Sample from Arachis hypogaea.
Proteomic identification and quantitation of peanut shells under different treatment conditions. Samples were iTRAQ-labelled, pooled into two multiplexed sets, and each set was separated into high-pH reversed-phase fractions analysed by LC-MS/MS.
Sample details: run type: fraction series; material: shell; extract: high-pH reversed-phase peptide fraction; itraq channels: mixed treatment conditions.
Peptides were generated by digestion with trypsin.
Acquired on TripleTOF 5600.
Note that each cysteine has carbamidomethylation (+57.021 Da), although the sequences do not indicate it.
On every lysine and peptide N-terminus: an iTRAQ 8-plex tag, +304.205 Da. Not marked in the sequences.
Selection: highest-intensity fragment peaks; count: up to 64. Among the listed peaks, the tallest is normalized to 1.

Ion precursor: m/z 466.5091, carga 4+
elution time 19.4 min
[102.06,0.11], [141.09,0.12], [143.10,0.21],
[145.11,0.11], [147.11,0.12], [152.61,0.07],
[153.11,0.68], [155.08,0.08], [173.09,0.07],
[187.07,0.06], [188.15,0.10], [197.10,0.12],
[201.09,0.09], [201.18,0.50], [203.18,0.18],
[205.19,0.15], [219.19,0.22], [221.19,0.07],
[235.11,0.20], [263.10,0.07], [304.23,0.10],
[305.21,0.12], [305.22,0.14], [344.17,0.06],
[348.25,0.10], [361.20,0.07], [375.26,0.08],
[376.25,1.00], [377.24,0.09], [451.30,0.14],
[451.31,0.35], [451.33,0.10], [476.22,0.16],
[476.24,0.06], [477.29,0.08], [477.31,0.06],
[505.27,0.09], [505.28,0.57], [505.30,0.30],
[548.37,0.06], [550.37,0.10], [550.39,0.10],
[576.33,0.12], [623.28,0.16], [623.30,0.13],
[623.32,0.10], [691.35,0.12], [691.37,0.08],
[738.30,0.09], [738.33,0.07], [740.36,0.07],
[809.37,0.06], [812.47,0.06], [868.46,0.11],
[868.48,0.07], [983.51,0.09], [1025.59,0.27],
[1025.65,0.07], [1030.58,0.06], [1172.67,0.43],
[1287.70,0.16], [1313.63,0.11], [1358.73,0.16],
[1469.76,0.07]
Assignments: 376.25 is b1 | 505.28 is b2 | 1172.67 is y7 | 451.31 is y1 | 1025.59 is y6 | 1287.70 is y8 | 1358.73 is y9 | 476.22 is internal-DFGR | 576.33 is b3 | 305.21 is tag ion | 1313.63 is b9 | 102.06 is imm(E) | 348.25 is a1 | 550.39 is y2 | 377.24 is b1+i | 477.29 is a2 | 691.37 is b4 | 1469.76 is y10-18 | 812.47 is y4
Potential peptides: {"AEADFGRFDVK": 0.99}
Molecular formula: C70[13C]14H131N21[15N]2O24
Precursor mass error: -4.0 ppm
Intensity explained: 42%
Neutral mass: 1862.007 Da
Stretches of unproven order: G6-R7, F8-D9